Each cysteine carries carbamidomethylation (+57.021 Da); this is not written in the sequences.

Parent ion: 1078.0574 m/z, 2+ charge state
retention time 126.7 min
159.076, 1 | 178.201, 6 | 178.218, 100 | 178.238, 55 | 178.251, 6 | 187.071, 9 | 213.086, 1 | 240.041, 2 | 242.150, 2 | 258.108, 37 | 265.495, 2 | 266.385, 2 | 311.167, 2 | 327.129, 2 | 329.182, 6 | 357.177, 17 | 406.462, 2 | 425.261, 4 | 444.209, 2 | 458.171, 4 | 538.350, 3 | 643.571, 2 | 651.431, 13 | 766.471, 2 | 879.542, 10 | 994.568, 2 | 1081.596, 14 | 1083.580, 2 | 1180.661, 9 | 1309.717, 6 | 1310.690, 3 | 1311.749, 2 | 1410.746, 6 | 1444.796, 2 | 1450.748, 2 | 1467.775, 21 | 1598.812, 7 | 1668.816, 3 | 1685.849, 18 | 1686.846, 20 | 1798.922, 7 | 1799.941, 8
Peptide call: DAAVISMGTEVSDLDLLHIR
Assignment confidence: 99%
PTMs: none; Chemical formula: C92H155N25O32S; Backbone bonds with an ion: 16 of 19; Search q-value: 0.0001; Protein's organism: Arabidopsis thaliana; Neutral mass: 2154.100 Da; Order not fixed by the main ion series: D1-A2, H18-R20
Labelled peaks:
ion	m/z
a2	159.076
b2	187.071
internal AAV	242.150
b3	258.108
a4	329.182
b4	357.177
y3	425.261
y4	538.350
y5	651.431
y6	766.471
y7	879.542
y8	994.568
y9	1081.596
y10	1180.661
y11	1309.717
y12	1410.746
y13-NH3	1450.748
y13	1467.775
y14	1598.812
y15-NH3	1668.816
y15	1685.849
y15 13C	1686.846
y16	1798.922
y16 13C	1799.941

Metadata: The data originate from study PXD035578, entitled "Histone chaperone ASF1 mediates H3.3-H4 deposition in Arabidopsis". The sample under study is from Arabidopsis thaliana. Experimental condition: strain: Col-0; method: IP-MS, 140 min gradient, Orbitrap. Peptides were generated by digestion with trypsin. The spectra were recorded with HCD fragmentation.